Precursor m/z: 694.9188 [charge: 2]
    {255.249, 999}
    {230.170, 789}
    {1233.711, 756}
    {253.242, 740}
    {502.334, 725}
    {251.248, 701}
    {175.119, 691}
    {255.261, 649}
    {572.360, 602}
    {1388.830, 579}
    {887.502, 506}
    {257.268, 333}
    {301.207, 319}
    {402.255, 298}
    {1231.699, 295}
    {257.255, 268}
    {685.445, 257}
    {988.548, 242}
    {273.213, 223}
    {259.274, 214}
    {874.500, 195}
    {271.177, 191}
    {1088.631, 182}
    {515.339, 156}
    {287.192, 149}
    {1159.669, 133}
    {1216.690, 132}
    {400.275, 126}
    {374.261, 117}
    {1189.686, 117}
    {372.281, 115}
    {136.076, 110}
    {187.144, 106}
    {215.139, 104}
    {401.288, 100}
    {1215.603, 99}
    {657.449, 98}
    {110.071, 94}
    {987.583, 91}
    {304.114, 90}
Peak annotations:
175.119: y1
401.288: y3
502.334: y4
874.500: y8
987.583: y9
1088.631: y10
301.207: b1
402.255: b2
515.339: b3
572.360: b4
685.445: b5
887.502: b7
988.548: b8
271.177: y2-17
273.213: a1
374.261: a2
657.449: a5
1388.830: prec
304.114: int SDT
230.170: whole tag
Top hit: [TMT6plex]-ATLGISDTLIR
Certainty: confident, 99%
Modifications: a TMT 6/10/11-plex tag on the N-terminus; Molecular formula: C58[13C]4H110N15[15N]O19; Precursor error: -0.5 ppm; Matched intensity: 51%; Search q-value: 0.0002; From protein: Cystathionine gamma-lyase (A0A3Q2CUV2); Location: 371-381; Taxon: Cyprinodon variegatus; Observed mass: 1387.823 Da

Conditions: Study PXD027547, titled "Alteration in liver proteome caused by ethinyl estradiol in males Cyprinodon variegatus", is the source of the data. organism=Cyprinodon variegatus. The proteins had been digested by trypsin. Tandem mass spectra were obtained on LTQ Orbitrap Elite.